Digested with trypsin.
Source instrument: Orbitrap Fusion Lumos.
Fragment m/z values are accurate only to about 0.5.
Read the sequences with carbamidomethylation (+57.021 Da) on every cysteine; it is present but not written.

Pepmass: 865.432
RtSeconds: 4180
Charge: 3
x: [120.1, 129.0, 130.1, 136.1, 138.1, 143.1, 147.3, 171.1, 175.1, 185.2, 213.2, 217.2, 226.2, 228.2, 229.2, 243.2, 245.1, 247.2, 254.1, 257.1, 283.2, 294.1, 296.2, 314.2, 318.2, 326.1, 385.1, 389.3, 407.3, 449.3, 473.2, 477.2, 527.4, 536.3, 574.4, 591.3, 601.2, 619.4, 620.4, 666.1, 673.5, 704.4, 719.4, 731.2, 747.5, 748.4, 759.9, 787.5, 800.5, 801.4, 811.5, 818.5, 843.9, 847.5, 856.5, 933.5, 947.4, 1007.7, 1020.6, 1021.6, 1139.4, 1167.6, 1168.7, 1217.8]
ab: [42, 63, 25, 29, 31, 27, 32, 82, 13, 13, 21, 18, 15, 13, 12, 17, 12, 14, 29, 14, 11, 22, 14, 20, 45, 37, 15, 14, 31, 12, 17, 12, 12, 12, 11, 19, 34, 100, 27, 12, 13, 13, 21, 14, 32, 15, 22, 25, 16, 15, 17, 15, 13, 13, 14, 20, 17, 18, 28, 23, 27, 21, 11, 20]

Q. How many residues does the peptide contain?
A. A total of 22 residues.

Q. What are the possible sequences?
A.
- VAM(ox)PSEYNKVEYFSSVKPDLFK [confident]

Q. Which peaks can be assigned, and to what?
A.
- 120.1: immonium F
- 129.0: y(1)-18
- 136.1: immonium Y
- 143.1: a(2)
- 147.3: y(1)
- 171.1: b(2)
- 294.1: y(2)
- 318.2: b(3)
- 389.3: y(3)-18
- 407.3: y(3)
- 601.2: y(15)(3+)
- 619.4: y(5)
- 620.4: y(5)+i
- 666.1: y(11)(2+)
- 747.5: y(6)
- 748.4: y(6)+i
- 759.9: y(19)(3+)
- 843.9: y(14)(2+)
- 933.5: y(8)
- 1020.6: y(9)
- 1021.6: y(9)+i
- 1139.4: y(19)(2+)
- 1167.6: y(10)
- 1168.7: y(10)+i

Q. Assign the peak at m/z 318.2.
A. What appears at m/z 318.2 is b(3), namely the first 3 residues (VAM), charge 1+.

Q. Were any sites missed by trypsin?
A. The number of missed sites is 1: after K9.